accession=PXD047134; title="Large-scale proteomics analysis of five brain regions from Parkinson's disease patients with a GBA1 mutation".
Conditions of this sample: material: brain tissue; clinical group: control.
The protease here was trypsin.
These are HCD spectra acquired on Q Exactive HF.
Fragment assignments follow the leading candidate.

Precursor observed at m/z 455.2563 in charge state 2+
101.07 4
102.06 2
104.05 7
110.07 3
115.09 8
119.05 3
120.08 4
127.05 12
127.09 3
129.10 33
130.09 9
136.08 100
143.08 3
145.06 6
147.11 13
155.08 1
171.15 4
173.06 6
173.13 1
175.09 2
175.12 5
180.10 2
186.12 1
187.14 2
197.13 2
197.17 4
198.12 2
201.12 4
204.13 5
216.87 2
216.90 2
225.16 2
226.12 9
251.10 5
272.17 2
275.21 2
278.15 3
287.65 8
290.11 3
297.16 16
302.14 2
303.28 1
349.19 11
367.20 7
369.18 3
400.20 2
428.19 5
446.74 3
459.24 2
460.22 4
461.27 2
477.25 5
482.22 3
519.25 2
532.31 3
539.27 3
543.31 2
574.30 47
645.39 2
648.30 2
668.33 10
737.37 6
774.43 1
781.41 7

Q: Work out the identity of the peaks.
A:
y1-H2O	129.10
y1-NH3	130.09
Imm-Y	136.08
y1	147.11
y2-H2O	186.12
y2	204.13
b2-NH3	225.16
prec-NH3++	446.74
y6	668.33
y7	781.41

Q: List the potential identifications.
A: KLSDYVGK
Confidence: 0.85
Alternatives: KLSDVYGK, 0.10
These differ by one swap of neighbours.
Probable co-eluting peptide: GDYPQAMK, charge 2, m/z 455.21; its peaks: b2 173.06, y2 278.15, y3 349.19, y4 477.25, y5 574.30, y6 737.37